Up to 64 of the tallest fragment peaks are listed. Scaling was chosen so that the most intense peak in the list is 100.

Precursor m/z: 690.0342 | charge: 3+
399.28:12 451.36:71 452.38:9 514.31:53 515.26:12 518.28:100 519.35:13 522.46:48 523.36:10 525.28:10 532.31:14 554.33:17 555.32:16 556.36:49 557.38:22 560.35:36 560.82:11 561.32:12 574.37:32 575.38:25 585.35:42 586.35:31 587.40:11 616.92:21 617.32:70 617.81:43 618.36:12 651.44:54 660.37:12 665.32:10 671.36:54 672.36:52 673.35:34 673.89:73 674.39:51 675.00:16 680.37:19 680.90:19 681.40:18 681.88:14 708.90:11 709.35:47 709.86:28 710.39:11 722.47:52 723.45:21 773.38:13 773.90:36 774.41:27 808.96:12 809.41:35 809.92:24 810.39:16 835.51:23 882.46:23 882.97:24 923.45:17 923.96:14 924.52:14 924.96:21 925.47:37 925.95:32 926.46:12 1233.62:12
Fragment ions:
* 451.36 = y1 +K(itraq8)
* 522.46 = y2 +A
* 651.44 = y3 +E
* 722.47 = y4 +A
* 835.51 = y5 +L
* 532.31 = y7²⁺ +N(deam)L
* 560.82 = b8²⁺
* 1233.62 = b9 +L
* 617.32 = b9²⁺
* 673.89 = b10²⁺ +L
* 709.35 = b11²⁺ +A
* 773.90 = b12²⁺ +E
* 809.41 = b13²⁺ +A
* 452.38 = y1 iso1
* 523.36 = y2 iso1
* 723.45 = y4 iso1
Best hit: (itraq8)-DDPSQSAN(deam)LLAEAK(itraq8)
Confidence in the match: low
Runners-up: (itraq8)-DDPSQ(deam)SANLLAEAK(itraq8), very low
Measured neutral mass: 2067.081 Da

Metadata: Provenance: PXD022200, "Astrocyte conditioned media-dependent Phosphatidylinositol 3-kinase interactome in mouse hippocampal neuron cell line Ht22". Taxonomy: Mus musculus. Recorded for this sample: strain: Ht22; material: cells; extract: PI3K p85 immunoprecipitate; mixed channels: astrocyte conditioned media x3, cell-free media x3, blocking-peptide negative control. Protease for the digest: trypsin. Recorded with CID fragmentation (instrument: Orbitrap Fusion). Expect fragment mass errors of up to 0.5 m/z.